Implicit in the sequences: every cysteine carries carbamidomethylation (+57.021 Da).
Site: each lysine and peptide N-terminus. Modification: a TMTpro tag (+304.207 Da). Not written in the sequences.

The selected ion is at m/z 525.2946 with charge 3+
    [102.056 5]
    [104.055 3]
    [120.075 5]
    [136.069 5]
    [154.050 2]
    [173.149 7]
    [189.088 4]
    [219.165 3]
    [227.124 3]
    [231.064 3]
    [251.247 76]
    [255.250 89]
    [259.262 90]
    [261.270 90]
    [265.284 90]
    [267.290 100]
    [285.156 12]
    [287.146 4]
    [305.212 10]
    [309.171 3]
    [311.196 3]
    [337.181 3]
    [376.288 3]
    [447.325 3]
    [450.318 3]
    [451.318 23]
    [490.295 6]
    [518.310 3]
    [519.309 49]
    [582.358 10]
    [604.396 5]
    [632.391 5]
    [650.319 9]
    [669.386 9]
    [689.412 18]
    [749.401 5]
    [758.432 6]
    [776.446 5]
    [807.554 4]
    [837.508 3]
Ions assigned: 451.318 is y1 | 582.358 is y2 | 669.386 is y3 | 519.309 is b2 | 632.391 is b3 | 689.412 is b4 | 776.446 is b5 | 758.432 is b5-H2O | 376.288 is a1 | 604.396 is a3 | 102.056 is E immonium | 305.212 is intact tag
Best hit: VDLGSESMK, 0.99
Modified residues: only the fixed ones; Molecular formula: C55[13C]14H118N12[15N]4O22S; Bonds covered: 7 of 8; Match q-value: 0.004; Measured neutral mass: 1572.862 Da; Cleavage: one end was not made by the enzyme; Order not shown by the fragments: V1-D2

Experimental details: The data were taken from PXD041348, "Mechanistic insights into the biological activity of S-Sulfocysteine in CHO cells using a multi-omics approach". Taxon: Cricetulus griseus. Digestion: trypsin. Recorded on timsTOF Pro.